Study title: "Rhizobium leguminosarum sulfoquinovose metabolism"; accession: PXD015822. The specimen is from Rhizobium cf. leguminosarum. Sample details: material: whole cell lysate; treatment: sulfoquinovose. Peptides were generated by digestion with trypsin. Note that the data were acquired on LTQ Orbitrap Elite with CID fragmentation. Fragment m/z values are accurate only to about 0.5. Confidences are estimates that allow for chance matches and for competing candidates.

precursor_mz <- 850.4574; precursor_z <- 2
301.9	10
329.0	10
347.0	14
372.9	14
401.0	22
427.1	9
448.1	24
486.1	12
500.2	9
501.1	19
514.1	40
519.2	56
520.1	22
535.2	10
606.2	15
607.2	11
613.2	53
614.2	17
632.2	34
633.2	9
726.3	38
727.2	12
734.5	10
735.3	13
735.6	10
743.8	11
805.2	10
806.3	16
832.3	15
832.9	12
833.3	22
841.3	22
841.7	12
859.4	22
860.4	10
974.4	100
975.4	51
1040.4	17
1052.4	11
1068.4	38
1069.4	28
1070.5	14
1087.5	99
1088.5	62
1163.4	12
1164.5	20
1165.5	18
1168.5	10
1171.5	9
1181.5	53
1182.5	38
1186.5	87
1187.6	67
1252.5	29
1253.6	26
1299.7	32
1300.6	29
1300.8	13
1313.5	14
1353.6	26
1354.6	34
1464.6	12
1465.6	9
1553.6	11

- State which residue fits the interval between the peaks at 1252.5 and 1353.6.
  The distance between the peaks is 101.1, which fits the residue mass of threonine (T), 101.0.

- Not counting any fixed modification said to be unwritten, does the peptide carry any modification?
  No reportable modification.

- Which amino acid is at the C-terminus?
  It is lysine (K).

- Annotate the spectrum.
  y3+ 347.0
y4+ 448.1
y5+ 519.2
y6+ 632.2
y8+ 859.4
y9+ 974.4
y10+ 1087.5
y11+ 1186.5
y12+ 1299.7
b3+ 301.9
b4+ 401.0
b5+ 514.1
b6+ 613.2
b7+ 726.3
b10+ 1068.4
b11+ 1181.5
b12+ 1252.5
b13+ 1353.6
b15+ 1553.6
y3-H2O+ 329.0
y5-H2O+ 501.1
y11-H2O+ 1168.5
b11-H2O+ 1163.4
b11-NH3+ 1164.5
b14-H2O+ 1464.6
a5+ 486.1
a10+ 1040.4
y5+ M+1 520.1
y6+ M+1 633.2
b7+ M+1 727.2
y8+ M+1 860.4
y9+ M+1 975.4
b10+ M+1 1069.4
y10+ M+1 1088.5
b11-NH3+ M+1 1165.5
b11+ M+1 1182.5
y11+ M+1 1187.6
b12+ M+1 1253.6
y12+ M+1 1300.6

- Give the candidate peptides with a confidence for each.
  ADDVIVIDNLIATEAK
Probability correct: 0.99